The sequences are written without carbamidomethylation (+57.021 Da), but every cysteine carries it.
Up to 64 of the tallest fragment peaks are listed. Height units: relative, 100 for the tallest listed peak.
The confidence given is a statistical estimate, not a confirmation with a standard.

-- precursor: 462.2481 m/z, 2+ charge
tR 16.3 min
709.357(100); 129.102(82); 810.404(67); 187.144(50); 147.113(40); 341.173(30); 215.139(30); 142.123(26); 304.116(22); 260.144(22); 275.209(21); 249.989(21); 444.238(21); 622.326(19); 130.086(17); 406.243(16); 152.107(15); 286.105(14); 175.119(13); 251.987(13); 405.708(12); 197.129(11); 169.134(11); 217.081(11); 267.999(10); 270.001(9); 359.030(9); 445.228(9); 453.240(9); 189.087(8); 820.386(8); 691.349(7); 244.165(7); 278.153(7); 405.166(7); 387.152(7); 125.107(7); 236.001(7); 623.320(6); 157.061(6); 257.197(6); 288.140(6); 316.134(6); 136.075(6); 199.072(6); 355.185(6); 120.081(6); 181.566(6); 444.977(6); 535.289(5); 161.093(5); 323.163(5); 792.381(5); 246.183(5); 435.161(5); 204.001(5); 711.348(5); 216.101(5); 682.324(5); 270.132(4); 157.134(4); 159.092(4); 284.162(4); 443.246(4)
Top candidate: LTSSEMKK (secure, 99%)
Formula: C38H70N10O14S | Bond coverage: 7 of 7 | Protein match: Coagulation factor V (F5, P12259) | Taxon: Homo sapiens | Observed mass: 922.482 Da | Stretches of unproven order: none
Fragment ions:
147.113 y1
275.209 y2
406.243 y3
535.289 y4
622.326 y5
709.357 y6
355.185 y6^2
810.404 y7
405.708 y7^2
215.139 b2
129.102 y1-H2O
130.086 y1-NH3
257.197 y2-H2O
691.349 y6-H2O
792.381 y7-H2O
197.129 b2-H2O
284.162 b3-H2O
187.144 a2
453.240 parent-H2O^2
161.093 int TS-CO
189.087 int TS
199.072 int SE-H2O
217.081 int SE
260.144 int MK
286.105 int SSE-H2O
304.116 int SSE
405.166 int TSSE

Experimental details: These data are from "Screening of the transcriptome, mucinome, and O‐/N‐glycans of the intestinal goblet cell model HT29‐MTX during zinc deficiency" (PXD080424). Organism(s): Homo sapiens. The protein sample was treated with trypsin for digestion. The spectra come from Orbitrap Eclipse, and fragmentation was by HCD.